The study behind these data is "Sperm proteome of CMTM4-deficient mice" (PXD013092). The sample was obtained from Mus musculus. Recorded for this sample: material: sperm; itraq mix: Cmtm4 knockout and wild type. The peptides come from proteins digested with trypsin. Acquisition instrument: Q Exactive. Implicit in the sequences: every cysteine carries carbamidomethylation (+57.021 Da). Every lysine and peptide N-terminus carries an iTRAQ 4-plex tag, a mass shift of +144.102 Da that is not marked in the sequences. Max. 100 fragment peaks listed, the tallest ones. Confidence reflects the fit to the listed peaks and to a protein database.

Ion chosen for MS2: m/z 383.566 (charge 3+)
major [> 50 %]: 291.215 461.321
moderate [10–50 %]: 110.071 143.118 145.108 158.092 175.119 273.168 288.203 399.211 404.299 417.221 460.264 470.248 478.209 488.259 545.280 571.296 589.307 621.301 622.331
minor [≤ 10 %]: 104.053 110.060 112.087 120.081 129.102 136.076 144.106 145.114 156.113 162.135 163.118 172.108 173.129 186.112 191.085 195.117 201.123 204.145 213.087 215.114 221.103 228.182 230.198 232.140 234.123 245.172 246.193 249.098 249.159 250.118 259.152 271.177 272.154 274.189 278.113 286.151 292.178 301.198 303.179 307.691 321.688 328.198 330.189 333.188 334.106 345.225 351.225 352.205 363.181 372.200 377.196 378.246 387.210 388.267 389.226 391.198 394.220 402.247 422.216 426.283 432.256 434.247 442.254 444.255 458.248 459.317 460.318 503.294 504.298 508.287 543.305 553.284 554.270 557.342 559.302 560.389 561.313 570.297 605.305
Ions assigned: y1 +K at 291.215, y2 +L at 404.299, y3 +G at 461.321, y4 +V at 560.389, b1 +Q at 273.168, b2 +G at 330.189, b3 +S at 417.221, b4 +A at 488.259, b5 +T at 589.307, y1-NH3 at 274.189, b3-H2O at 399.211, b4-H2O at 470.248, b5-H2O at 571.296, a1 at 245.172, a3 at 389.226, a4 at 460.264, a5 at 561.313, internal TV-CO at 173.129, internal TV at 201.123, whole tag at 145.108
Match: QGSATVGLK
Confidence: 99%
Molecular formula: C44[13C]6H89N13[15N]2O15 | Monoisotopic mass: 1147.6805 Da | Bonds covered: 8 of 8 | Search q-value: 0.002 | From protein: Proteasome subunit alpha type-1 (Psma1, Q9R1P4) | Protein's organism: Mus musculus | Precursor neutral mass: 1147.676 Da | Order not shown by the fragments: none